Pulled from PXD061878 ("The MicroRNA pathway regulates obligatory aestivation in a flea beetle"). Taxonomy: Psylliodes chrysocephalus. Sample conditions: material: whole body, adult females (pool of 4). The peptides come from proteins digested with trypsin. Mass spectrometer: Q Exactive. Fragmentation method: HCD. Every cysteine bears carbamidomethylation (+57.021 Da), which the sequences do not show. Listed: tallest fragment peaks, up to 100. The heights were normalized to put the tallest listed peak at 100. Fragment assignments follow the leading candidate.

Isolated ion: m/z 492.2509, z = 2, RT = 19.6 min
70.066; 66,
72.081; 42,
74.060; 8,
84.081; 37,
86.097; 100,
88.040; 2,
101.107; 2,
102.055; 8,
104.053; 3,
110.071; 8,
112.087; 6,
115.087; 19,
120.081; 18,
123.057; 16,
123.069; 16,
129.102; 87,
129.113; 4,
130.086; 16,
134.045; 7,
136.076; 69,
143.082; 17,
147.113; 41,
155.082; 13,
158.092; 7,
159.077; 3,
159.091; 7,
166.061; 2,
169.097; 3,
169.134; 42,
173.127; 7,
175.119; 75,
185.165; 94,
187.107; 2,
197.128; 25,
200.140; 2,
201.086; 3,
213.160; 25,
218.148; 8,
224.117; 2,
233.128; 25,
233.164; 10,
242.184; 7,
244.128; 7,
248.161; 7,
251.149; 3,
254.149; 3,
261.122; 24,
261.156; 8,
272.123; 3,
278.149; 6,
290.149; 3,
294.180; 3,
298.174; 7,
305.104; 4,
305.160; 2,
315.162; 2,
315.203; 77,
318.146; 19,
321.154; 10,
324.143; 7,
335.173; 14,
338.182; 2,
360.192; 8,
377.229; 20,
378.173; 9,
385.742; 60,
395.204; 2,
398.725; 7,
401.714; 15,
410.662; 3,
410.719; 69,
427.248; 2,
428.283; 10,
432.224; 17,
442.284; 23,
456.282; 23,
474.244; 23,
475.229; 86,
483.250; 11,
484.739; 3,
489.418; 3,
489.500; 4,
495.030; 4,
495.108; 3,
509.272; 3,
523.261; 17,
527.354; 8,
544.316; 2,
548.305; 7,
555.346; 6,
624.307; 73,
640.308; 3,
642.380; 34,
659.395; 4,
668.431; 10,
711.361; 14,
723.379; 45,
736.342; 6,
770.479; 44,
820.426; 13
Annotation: 175.12 y1 +R | 523.26 y4 +YNA | 723.38 y6 +VT | 820.43 y7 +P | 410.72 y7++ | 261.12 b2 +YP | 360.19 b3 +V | 624.31 b5 +TY | 158.09 y1-NH3 | 401.71 y7-H2O++ | 233.13 a2 | 483.25 precursor-H2O++ | 298.17 int(PVT) | 70.07 imm. P | 72.08 imm. V | 74.06 imm. T | 112.09 imm. R-NH3 | 129.11 imm. R | 136.08 imm. Y
Candidate peptides:
1. YPVTYNAR, near certain, 99%
Modified residues: none | Chemical formula: C45H66N12O13 | Precursor mass error: +0.0 ppm | Share of listed intensity explained: 31% | Bond coverage: 6 of 7 | From protein: Uncharacterized protein (PSYICH_LOCUS1663, A0A9P0CHA4) | Residues: 40-47 | Organism: Psylliodes chrysocephalus | Order taken from the database: N6-A7
Further peaks fit a co-eluting peptide: VIKDVIPAK, 2+, precursor 491.82. Ions: 147.11 y1 | 213.16 b2 | 218.15 y2 | 315.20 y3 | 428.28 y4 | 456.28 b4 | 527.35 y5 | 555.35 b5 | 642.38 y6 | 668.43 b6 | 770.48 y7